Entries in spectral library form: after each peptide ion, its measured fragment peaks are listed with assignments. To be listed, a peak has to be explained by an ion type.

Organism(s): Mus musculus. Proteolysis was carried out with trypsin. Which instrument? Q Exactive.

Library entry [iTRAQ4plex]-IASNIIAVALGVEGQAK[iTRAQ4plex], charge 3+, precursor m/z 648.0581
(101.0710,50) = immonium Q,
(102.0550,48) = immonium E,
(143.1180,69) = internal AV-CO,
(145.1080,176) = tag ion,
(171.1130,74) = internal AV,
(185.1280,51) = internal IA,
(242.1500,61) = internal AVA,
(291.2150,581) = y1,
(362.2520,338) = y2,
(473.2810,60) = y8++,
(512.2930,56) = b4-H2O,
(530.3050,333) = b4,
(547.3320,379) = y4,
(615.3950,101) = a5,
(643.3900,1000) = b5,
(658.3670,118) = y5-H2O,
(676.3740,321) = y5,
(756.4730,357) = b6,
(775.4440,123) = y6,
(827.5120,669) = b7,
(832.4660,513) = y7,
(926.5810,110) = b8,
(945.5500,125) = y8,
(997.6190,72) = b9,
(1016.5850,103) = y9
Est. probability: 99%

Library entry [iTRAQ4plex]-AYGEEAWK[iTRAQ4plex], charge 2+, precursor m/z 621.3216
(136.0760,118) = immonium Y,
(145.1090,606) = tag ion,
(159.0920,82) = immonium W,
(187.0710,62) = internal GE,
(188.1510,381) = a1,
(216.1460,578) = b1,
(291.2150,1000) = y1,
(316.1140,48) = internal GEE,
(379.2070,88) = b2,
(436.2310,120) = b3,
(477.2940,542) = y2,
(537.2800,66) = a4,
(548.3320,345) = y3,
(565.2730,224) = b4,
(612.3160,49) = precursor-H2O++,
(659.3630,79) = y4-H2O,
(666.3210,59) = a5,
(677.3750,188) = y4,
(694.3170,313) = b5,
(765.3540,206) = b6,
(806.4160,59) = y5,
(863.4380,265) = y6,
(1026.5031,300) = y7
Est. probability: 99%

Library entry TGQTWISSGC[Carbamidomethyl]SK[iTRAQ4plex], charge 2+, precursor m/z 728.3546
(101.0710,187) = immonium Q,
(145.1090,605) = tag ion,
(159.0760,132) = b2,
(159.0910,140) = immonium W,
(287.1350,165) = b3,
(291.2150,1000) = y1,
(370.1720,129) = b4-H2O,
(378.2470,404) = y2,
(388.1840,109) = b4,
(595.2990,266) = y4,
(682.3310,414) = y5,
(751.3530,121) = y6-H2O,
(769.3640,809) = y6,
(882.4480,362) = y7,
(1068.5229,106) = y8
Est. probability: 99%